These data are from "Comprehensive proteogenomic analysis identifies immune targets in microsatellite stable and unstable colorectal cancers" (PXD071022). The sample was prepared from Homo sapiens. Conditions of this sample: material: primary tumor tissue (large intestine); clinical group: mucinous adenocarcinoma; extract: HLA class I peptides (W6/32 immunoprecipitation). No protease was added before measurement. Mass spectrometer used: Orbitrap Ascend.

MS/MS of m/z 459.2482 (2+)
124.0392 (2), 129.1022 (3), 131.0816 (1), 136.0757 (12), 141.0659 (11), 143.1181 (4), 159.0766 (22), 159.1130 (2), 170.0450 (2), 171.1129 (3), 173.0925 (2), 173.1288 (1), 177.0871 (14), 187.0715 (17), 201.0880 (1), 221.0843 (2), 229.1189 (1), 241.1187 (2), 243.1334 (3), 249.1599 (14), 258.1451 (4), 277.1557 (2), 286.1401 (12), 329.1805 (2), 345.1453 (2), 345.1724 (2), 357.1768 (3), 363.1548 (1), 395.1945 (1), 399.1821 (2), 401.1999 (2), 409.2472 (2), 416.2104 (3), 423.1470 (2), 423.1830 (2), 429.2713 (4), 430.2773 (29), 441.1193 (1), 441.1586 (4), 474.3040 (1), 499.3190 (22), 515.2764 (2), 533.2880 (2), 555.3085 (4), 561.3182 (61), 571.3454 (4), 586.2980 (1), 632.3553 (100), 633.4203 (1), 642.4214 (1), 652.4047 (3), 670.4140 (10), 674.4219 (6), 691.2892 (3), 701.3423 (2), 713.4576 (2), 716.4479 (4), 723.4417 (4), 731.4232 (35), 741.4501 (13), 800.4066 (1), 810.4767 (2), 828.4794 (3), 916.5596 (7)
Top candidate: GEVAMGRVV, probability 0.99
PTMs: none
Elemental formula: C38H68N12O12S
Calculated monoisotopic mass: 916.4800 Da
Precursor mass error: +2.0 ppm
Bond coverage: 6 of 8
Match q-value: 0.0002
Protein match: Protein RRP5 homolog (PDCD11, Q14690)
Protein positions: 1230-1238
Organism: Homo sapiens
Precursor neutral mass: 916.482 Da
Fragment ions:
124.0392 2 unknown
129.1022 3 unknown
131.0816 1 unknown
136.0757 12 unknown
141.0659 11 unknown
143.1181 4 internal VA-CO
159.0766 22 a2
159.1130 2 unknown
170.0450 2 unknown
171.1129 3 internal VA
173.0925 2 unknown
173.1288 1 unknown
177.0871 14 unknown
187.0715 17 b2
201.0880 1 unknown
221.0843 2 unknown
229.1189 1 internal EV
241.1187 2 unknown
243.1334 3 unknown
249.1599 14 unknown
258.1451 4 a3
277.1557 2 unknown
286.1401 12 b3
329.1805 2 a4
345.1453 2 unknown
345.1724 2 internal MGR
357.1768 3 b4
363.1548 1 unknown
395.1945 1 unknown
399.1821 2 unknown
401.1999 2 unknown
409.2472 2 unknown
416.2104 3 internal AMGR
423.1470 2 unknown
423.1830 2 unknown
429.2713 4 unknown
430.2773 29 y4
441.1193 1 unknown
441.1586 4 unknown
474.3040 1 unknown
499.3190 22 unknown
515.2764 2 unknown
533.2880 2 unknown
555.3085 4 unknown
561.3182 61 y5
571.3454 4 unknown
586.2980 1 unknown
632.3553 100 y6
633.4203 1 unknown
642.4214 1 unknown
652.4047 3 unknown
670.4140 10 unknown
674.4219 6 unknown
691.2892 3 unknown
701.3423 2 b7
713.4576 2 unknown
716.4479 4 unknown
723.4417 4 unknown
731.4232 35 y7
741.4501 13 unknown
800.4066 1 b8
810.4767 2 unknown
828.4794 3 unknown
916.5596 7 unknown
Likely interfering peptide: KLLESVASA, charge 2, m/z 459.27; its peaks: 177.0871 is y2; 571.3454 is b5; 670.4140 is b6; 741.4501 is b7; 828.4794 is b8